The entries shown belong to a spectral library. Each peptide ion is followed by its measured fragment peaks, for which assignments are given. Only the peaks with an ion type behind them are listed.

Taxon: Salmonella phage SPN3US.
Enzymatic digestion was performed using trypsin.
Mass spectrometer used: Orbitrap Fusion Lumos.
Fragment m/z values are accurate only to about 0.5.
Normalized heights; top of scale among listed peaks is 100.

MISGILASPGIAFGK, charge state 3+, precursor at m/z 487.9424
345.25 (100%) y(7) 2+
689.36 (75%) y(7)
217.15 (67%) a(2)
389.12 (59%) b(4) or y(8) 2+
592.36 (42%) y(6)
120.12 (40%) immonium F
245.16 (37%) b(2)
351.19 (36%) y(3)
424.24 (35%) y(9) 2+
371.21 (30%) b(4)-H2O
422.23 (30%) y(4)
502.24 (28%) b(5)
129.17 (26%) y(1)-H2O
776.37 (21%) y(8)
204.19 (21%) y(2)
ID confidence: 99%

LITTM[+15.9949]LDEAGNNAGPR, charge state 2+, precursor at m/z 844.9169
1000.34 (100%) y(10)
885.32 (68%) y(9)
199.19 (68%) a(2)
756.26 (67%) y(8)
685.26 (64%) y(7)
1113.38 (63%) y(11)
227.15 (44%) b(2)
329.19 (27%) y(3)
514.22 (18%) y(5)
400.17 (17%) y(4)
272.16 (16%) y(2)
411.27 (15%) b(4)-H2O
328.20 (13%) b(3)
867.30 (12%) y(9)-H2O
310.27 (12%) b(3)-H2O
175.14 (11%) y(1)
312.18 (11%) y(3)-NH3
628.34 (10%) y(6)
1001.40 (10%) y(10) isotope
558.26 (10%) b(5)-H2O
1260.41 (9%) y(12)
429.27 (9%) b(4)
1114.32 (9%) y(11) isotope
576.27 (8%) b(5)
686.20 (8%) y(7) isotope
255.16 (8%) y(2)-NH3
ID confidence: 99%

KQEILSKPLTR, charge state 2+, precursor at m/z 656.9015
1056.58 (100%) y(9)
814.51 (94%) y(7)
701.44 (82%) y(6)
486.34 (59%) y(4)
927.56 (54%) y(8)
592.86 (37%) y(10) 2+
240.13 (34%) b(2)-NH3
1184.65 (32%) y(10)
614.38 (31%) y(5)
239.13 (25%) b(2)-H2O
499.27 (22%) b(4)
257.17 (21%) b(2)
386.23 (20%) b(3)
175.09 (18%) y(1)
612.39 (18%) b(5)
647.86 (17%) prec-H2O 2+
371.21 (16%) y(3)-H2O
471.39 (13%) a(4)
827.46 (10%) b(7)
1057.54 (9%) y(9) isotope
368.21 (9%) b(3)-H2O
469.31 (9%) y(4)-NH3
615.46 (8%) y(5) isotope
482.21 (8%) b(4)-NH3
1167.57 (7%) y(10)-NH3
ID confidence: 99%

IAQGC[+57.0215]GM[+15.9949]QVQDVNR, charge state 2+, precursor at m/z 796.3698
631.34 (100%) y(5)
503.27 (69%) y(4)
388.21 (60%) y(3)
289.18 (52%) y(2)
730.41 (47%) y(6)
185.15 (44%) b(2)
175.13 (40%) y(1)
858.53 (30%) y(7)
157.07 (29%) a(2) or y(1)-H2O
313.18 (24%) b(3)
740.31 (24%) y(13) 2+
614.30 (19%) y(5)-NH3
1062.38 (16%) y(9)
370.30 (14%) b(4)
ID confidence: 99%